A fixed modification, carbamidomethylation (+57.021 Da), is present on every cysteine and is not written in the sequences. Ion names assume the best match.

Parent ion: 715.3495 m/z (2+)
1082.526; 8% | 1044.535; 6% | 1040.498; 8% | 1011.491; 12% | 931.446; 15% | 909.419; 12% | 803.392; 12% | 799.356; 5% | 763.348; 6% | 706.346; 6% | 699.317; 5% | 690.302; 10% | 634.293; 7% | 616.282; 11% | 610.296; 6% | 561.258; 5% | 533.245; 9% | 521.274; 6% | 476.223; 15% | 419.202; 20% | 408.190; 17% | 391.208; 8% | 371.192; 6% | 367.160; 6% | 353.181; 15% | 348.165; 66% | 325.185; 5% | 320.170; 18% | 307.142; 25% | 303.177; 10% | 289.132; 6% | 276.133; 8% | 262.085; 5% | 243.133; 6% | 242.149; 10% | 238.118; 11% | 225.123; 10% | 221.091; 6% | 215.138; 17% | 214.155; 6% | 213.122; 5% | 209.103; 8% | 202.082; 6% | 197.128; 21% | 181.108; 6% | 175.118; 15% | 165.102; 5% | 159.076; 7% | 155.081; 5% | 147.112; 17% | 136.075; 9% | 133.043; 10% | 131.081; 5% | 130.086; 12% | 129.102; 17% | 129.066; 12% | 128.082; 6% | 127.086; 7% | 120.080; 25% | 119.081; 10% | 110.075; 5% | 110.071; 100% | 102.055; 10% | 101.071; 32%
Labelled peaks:
ion	m/z
y1+	147.112
y2+	307.142
y3+	408.190
y4+	521.274
y9+	1011.491
y10+	1082.526
y11++	610.296
b3+	348.165
b4+	419.202
b5+	476.223
b6+	533.245
b7+	634.293
b9+	909.419
y1-H2O+	129.102
y1-NH3+	130.086
y2-H2O+	289.132
b7-H2O+	616.282
b8-H2O+	763.348
a3+	320.170
a4+	391.208
precursor-H2O++	706.346
internal AG	129.066
internal GT-CO	131.081
internal GT	159.076
internal HA-CO	181.108
internal LT-H2O	197.128
internal HA	209.103
internal QL-CO	214.155
internal LT	215.138
internal QL	242.149
internal TC	262.085
internal FQ	276.133
Imm-Q	101.071
Imm-H	110.071
Imm-F	120.080
Imm-C(cam)	133.043
ID: (-17.03)-QVHAGGTFQLTCK
Chance of being right: 99%
Mods: cyclisation to pyroglutamate on the N-terminus
Elemental formula: C62H96N18O19S
Mass error: +1.7 ppm
Matched intensity: 72%
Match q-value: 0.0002
Observed mass: 1428.684 Da

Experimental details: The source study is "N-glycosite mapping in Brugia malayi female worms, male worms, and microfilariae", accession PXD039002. Taxon: Brugia malayi. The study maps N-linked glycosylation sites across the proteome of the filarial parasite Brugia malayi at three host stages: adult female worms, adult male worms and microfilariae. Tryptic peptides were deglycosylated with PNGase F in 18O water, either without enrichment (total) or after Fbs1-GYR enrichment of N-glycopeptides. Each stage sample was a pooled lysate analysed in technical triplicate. Conditions of this sample: material: whole worms; time: adult male; treatment: PNGase F deglycosylation in 18O water; extract: total tryptic peptides (no enrichment). Digestion: trypsin. Data were collected on Q Exactive.